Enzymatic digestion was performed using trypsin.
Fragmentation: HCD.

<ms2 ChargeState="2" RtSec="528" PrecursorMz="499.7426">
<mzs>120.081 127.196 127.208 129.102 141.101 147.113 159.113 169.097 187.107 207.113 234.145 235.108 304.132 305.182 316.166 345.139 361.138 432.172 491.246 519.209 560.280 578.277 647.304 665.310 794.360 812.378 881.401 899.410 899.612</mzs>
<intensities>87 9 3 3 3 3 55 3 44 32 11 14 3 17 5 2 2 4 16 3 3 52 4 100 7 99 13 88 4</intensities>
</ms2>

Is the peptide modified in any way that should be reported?
None to report.

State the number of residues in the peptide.
10 residues.

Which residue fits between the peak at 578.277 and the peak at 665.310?
With a residue mass of 87.032, serine (S) matches the gap of 87.033.

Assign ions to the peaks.
665.310 = y7 | 812.378 = y8 | 899.410 = y9 | 120.081 = immonium F | 159.113 = a2 | 578.277 = y6 | 187.107 = b2 | 207.113 = int SF-CO | 305.182 = y3 | 491.246 = y5 | 235.108 = int SF | 881.401 = y9-H2O | 234.145 = y2 | 794.360 = y8-H2O | 316.166 = b3-H2O | 647.304 = y7-H2O | 129.102 = y1-H2O | 169.097 = b2-H2O | 147.113 = y1 | 361.138 = int SSGE | 345.139 = int SGEA

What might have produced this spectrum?
VSFSSGEASK 0.99